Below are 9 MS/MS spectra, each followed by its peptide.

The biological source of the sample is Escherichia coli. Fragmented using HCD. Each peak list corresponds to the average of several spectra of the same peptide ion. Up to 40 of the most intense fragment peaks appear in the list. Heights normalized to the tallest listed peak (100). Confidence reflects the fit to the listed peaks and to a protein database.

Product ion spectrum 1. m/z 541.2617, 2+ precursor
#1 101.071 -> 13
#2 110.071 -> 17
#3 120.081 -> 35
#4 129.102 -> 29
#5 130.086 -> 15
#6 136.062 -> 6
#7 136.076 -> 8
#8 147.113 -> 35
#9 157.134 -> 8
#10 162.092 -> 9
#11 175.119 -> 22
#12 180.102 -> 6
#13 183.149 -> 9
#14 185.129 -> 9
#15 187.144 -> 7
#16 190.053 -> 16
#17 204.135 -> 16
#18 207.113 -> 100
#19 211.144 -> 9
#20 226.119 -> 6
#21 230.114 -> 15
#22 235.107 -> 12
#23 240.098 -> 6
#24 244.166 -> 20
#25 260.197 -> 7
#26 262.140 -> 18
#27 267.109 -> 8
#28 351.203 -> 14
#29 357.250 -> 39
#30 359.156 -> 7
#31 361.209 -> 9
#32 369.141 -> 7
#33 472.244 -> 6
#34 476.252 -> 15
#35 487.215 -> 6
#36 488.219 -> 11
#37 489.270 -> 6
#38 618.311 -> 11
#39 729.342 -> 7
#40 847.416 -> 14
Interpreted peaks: y1 at 147.11, y2 at 262.14, y3 at 361.21, y4 at 489.27, y5 at 618.31, y7 at 847.42, b2 at 235.11, y1-H2O at 129.10, y1-NH3 at 130.09, y4-NH3 at 472.24, y6-NH3 at 729.34, a2 at 207.11, int(TQ) at 230.11, int(TQE) at 359.16, int(TQEQ) at 487.22, Imm-Q at 101.07, Imm-F at 120.08
Possible sequences:
* SFTQEQVDK, 99%

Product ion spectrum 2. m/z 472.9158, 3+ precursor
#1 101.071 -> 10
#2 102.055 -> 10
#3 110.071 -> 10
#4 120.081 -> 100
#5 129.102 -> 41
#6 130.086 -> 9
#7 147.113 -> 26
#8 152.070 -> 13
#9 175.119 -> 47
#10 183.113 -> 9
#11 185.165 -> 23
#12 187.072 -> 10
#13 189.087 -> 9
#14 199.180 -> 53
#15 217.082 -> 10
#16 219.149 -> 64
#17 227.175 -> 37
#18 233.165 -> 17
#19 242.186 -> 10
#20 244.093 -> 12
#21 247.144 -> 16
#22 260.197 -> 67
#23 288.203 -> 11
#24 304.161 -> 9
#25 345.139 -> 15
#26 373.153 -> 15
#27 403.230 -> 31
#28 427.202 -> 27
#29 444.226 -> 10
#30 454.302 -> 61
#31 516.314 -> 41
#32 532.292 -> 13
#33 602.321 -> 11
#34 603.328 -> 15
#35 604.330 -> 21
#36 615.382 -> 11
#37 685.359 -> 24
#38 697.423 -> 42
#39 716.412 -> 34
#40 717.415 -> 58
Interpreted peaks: y1 at 175.12, y2 at 304.16, y3 at 403.23, y4 at 516.31, y5 at 615.38, b2 at 217.08, b3 at 345.14, a2 at 189.09, Imm-Q at 101.07, Imm-E at 102.06
Possible sequences:
* SEQLTDQVLVER, 99%

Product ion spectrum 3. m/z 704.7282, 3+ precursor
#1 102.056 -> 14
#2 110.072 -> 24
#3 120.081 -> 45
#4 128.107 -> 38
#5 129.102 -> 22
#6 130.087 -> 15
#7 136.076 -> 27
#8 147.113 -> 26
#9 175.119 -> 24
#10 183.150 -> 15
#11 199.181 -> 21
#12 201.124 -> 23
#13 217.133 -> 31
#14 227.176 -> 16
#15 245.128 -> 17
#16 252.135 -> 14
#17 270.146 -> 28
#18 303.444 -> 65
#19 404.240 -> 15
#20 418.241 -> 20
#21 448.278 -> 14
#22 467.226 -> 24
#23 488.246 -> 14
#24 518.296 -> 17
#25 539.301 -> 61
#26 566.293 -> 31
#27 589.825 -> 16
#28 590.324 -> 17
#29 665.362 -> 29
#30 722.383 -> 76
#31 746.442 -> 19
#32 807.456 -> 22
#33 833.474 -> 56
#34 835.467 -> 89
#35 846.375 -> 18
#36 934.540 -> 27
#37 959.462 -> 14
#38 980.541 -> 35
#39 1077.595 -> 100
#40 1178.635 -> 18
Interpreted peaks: y1 at 147.11, y4 at 448.28, y7 at 746.44, y8 at 833.47, y9 at 980.54, y10 at 1077.60, y10^2+ at 539.30, y11 at 1178.64, y11^2+ at 589.83, b2 at 201.12, b4 at 467.23, b5 at 566.29, b6 at 665.36, b7 at 722.38, b8 at 835.47, b8^2+ at 418.24, b9 at 934.54, b10^2+ at 518.30, y1-H2O at 129.10, y1-NH3 at 130.09, int(PF-CO) at 217.13, int(PF) at 245.13, Imm-E at 102.06, Imm-H at 110.07, Imm-F at 120.08, y11^2+ M+1 at 590.32
Possible sequences:
* SLHEVVGIVTPFSAQVSTIK, 99%

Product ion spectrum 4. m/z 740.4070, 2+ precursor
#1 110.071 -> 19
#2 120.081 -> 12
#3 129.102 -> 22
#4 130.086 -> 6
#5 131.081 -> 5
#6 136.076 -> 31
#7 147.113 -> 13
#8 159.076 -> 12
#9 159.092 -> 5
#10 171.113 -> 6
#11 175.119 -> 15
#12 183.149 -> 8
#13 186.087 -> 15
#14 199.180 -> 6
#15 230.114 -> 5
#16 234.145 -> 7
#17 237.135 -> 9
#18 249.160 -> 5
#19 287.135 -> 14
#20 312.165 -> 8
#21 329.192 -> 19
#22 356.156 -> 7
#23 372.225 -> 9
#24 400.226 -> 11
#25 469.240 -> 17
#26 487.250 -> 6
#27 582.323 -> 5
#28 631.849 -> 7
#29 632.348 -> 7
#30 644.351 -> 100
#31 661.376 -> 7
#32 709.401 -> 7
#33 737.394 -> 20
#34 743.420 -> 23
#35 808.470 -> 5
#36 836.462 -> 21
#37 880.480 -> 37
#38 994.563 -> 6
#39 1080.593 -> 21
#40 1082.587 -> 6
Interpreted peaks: y1 at 175.12, y3 at 329.19, y6 at 644.35, y7 at 743.42, y8 at 880.48, y13^2+ at 661.38, b2 at 159.08, b3 at 230.11, b4 at 287.14, b6 at 487.25, b8 at 737.39, b9 at 836.46, b11 at 1080.59, y3-NH3 at 312.17, b6-H2O at 469.24, b7-H2O at 582.32, a2 at 131.08, a8 at 709.40, a9 at 808.47, int(GL) at 171.11, int(HV) at 237.14, Imm-H at 110.07, Imm-F at 120.08
Possible sequences:
* SAAGLSIHVPFAPGR, 99%

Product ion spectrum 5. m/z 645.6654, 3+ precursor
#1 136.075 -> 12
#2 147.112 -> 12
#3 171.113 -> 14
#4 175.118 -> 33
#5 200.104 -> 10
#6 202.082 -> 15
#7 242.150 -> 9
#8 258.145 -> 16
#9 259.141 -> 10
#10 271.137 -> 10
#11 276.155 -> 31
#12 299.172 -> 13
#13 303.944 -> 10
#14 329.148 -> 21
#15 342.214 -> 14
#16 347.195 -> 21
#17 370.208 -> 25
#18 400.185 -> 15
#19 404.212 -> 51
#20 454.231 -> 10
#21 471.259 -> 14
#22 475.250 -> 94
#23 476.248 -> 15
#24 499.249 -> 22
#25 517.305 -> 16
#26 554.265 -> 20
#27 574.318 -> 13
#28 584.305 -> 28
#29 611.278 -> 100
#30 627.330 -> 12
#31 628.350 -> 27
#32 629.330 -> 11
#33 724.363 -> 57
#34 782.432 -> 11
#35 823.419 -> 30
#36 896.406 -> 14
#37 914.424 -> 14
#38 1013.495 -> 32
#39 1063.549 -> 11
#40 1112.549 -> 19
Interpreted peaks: y1 at 175.12, y4 at 554.27, y5 at 611.28, y6 at 724.36, y7 at 823.42, b2 at 202.08, b9 at 914.42, b10 at 1013.50, b11 at 1112.55, y11-H2O^2+ at 574.32, b9-H2O at 896.41, int(PKDGSV) at 584.31, Imm-Y at 136.08
Possible sequences:
* SNLDPKDGSVVVLGYTDR, 90%

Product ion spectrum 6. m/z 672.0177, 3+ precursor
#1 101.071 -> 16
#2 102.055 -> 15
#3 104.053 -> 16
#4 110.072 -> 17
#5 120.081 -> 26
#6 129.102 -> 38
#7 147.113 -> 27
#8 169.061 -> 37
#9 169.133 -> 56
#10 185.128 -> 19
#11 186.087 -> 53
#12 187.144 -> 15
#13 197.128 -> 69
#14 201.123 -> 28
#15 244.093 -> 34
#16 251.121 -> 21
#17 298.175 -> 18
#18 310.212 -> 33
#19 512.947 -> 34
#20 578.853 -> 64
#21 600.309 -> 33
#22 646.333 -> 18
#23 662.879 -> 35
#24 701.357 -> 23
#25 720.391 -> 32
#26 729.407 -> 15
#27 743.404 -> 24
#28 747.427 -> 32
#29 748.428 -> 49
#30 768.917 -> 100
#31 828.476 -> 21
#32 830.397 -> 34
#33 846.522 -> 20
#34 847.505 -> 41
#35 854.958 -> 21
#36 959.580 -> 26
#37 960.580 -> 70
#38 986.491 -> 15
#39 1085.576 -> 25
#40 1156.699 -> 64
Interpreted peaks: y5 at 600.31, y6 at 701.36, y7 at 830.40, y9 at 986.49, b6 at 729.41, b7 at 828.48, b10 at 1085.58, Imm-Q at 101.07, Imm-E at 102.06, Imm-M at 104.05
Possible sequences:
* RLNMLTVAEGVETPEQAR, 90%

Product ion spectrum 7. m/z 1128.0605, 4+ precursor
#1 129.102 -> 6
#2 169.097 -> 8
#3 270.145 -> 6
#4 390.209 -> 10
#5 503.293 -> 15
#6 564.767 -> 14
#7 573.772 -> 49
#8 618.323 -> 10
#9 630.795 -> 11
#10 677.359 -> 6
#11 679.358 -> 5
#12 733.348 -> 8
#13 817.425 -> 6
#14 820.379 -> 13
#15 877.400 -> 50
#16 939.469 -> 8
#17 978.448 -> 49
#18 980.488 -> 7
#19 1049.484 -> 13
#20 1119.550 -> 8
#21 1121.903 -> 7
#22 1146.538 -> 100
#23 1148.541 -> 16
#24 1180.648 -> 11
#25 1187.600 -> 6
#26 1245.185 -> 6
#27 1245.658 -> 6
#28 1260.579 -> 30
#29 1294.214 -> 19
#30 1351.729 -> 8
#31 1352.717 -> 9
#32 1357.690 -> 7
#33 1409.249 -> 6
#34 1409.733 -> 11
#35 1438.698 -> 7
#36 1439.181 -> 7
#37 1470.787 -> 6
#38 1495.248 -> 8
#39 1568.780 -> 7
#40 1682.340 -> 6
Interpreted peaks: y4 at 390.21, y5 at 503.29, y6 at 618.32, y7 at 733.35, y8 at 820.38, y9 at 877.40, y10 at 978.45, y11 at 1049.48, y12 at 1146.54, y12^2+ at 573.77, y13 at 1260.58, y13^2+ at 630.80, y28^2+ at 1438.70, b6 at 677.36, b11 at 1187.60, b13 at 1357.69, b13^2+ at 679.36, b14 at 1470.79, b15^2+ at 817.43, b22^2+ at 1180.65, b24^2+ at 1294.21, b25^2+ at 1351.73, b26^2+ at 1409.25, b28^2+ at 1495.25, b29^2+ at 1568.78, b31^2+ at 1682.34, b31^3+ at 1121.90, y12-H2O^2+ at 564.77, int(PA) at 169.10, int(PAT) at 270.15, b26^2+ M+1 at 1409.73, y28^2+ M+1 at 1439.18
Possible sequences:
* SKFNLSGPIQDGLLYGSVTLLRQVDDGDM[Oxidation]INPATGSDDLGGTR, 98%

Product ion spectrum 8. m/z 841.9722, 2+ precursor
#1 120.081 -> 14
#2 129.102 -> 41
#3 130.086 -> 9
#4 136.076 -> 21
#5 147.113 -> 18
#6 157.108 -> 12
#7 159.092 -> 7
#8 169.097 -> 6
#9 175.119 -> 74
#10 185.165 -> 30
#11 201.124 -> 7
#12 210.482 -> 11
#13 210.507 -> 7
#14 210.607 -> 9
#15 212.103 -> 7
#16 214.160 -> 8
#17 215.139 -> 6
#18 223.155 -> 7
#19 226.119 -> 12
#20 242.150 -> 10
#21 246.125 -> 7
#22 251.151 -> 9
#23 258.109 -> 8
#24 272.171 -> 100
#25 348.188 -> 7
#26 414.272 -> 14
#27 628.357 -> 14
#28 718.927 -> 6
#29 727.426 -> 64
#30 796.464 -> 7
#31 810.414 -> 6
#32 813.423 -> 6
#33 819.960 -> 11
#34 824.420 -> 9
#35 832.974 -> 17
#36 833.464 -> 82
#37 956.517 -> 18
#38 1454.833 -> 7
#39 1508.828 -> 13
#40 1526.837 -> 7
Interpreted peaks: y1 at 175.12, y9 at 956.52, y14 at 1526.84, b5 at 628.36, b6 at 727.43, b14 at 1508.83, y1-H2O at 157.11, p-H2O^2+ at 832.97, p-NH3^2+ at 833.46
Possible sequences:
* RVLVC[Carbamidomethyl]VPVGATQVER, 90%

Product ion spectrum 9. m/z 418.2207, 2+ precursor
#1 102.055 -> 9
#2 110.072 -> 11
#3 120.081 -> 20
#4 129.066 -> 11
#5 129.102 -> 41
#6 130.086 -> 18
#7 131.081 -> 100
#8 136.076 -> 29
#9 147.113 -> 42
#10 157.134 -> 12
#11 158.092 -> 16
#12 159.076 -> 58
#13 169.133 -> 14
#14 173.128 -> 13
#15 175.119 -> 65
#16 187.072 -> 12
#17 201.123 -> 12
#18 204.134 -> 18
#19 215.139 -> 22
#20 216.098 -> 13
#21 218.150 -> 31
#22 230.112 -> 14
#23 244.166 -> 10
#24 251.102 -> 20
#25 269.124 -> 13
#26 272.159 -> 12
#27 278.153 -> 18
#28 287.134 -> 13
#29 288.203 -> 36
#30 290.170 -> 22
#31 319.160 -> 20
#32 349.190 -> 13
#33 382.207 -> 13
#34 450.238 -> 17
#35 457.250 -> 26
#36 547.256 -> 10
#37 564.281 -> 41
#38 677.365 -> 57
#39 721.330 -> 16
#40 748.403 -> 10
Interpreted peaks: y1 at 147.11, y2 at 278.15, y3 at 349.19, y4 at 450.24, y5 at 564.28, y6 at 677.37, y7 at 748.40, b2 at 159.08, b3 at 272.16, y1-H2O at 129.10, y1-NH3 at 130.09, y5-NH3 at 547.26, a2 at 131.08, a3 at 244.17, int(NT) at 216.10, int(NTA-H2O) at 269.12, int(NTA) at 287.13
Possible sequences:
* SALNTAMK, 99%